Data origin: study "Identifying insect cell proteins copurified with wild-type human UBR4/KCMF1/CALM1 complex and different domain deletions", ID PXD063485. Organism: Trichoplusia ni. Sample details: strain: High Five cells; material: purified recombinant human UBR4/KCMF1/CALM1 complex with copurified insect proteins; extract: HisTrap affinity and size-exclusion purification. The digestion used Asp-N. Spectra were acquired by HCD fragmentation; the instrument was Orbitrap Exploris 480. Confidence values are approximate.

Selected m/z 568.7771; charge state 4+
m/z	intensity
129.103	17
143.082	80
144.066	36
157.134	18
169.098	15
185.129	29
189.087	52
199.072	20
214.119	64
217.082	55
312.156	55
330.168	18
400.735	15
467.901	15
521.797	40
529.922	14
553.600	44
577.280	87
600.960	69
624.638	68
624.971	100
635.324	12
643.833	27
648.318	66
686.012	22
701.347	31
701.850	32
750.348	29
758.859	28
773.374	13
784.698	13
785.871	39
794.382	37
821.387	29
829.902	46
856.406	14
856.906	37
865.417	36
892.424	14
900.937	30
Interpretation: DTLAAAAAADDEDLERARNARG
Estimated confidence: confident, 99%
Error: -2.1 ppm
Explained intensity: 94%
Cleavages seen: 12 of 21
Source protein: GDNF-inducible zinc finger protein 1-like (LOC113495557, A0A7E5VP96)
Residues: 129-150
Measured neutral mass: 2271.079 Da
Peaks accounted for: {"400.735": "y7(2+)", "521.797": "y9(2+) +LE", "643.833": "y11(2+) +ED", "701.347": "y12(2+) +D", "467.901": "y12(3+)", "758.859": "y13(2+) +D", "794.382": "y14(2+) +A", "529.922": "y14(3+)", "829.902": "y15(2+) +A", "553.600": "y15(3+)", "865.417": "y16(2+) +A", "577.280": "y16(3+)", "900.937": "y17(2+) +A", "600.960": "y17(3+)", "624.638": "y18(3+) +A", "648.318": "y19(3+) +A", "686.012": "y20(3+) +L", "217.082": "b2 +DT", "330.168": "b3 +L", "635.324": "y11-NH3(2+)", "750.348": "y13-NH3(2+)", "785.871": "y14-NH3(2+)", "821.387": "y15-NH3(2+)", "856.406": "y16-H2O(2+)", "856.906": "y16-NH3(2+)", "892.424": "y17-NH3(2+)", "199.072": "b2-H2O", "312.156": "b3-H2O", "189.087": "a2", "143.082": "internal AA", "157.134": "internal LA-CO", "185.129": "internal LA", "214.119": "internal AAA", "624.971": "y18(3+) iso1", "701.850": "y12(2+) iso1"}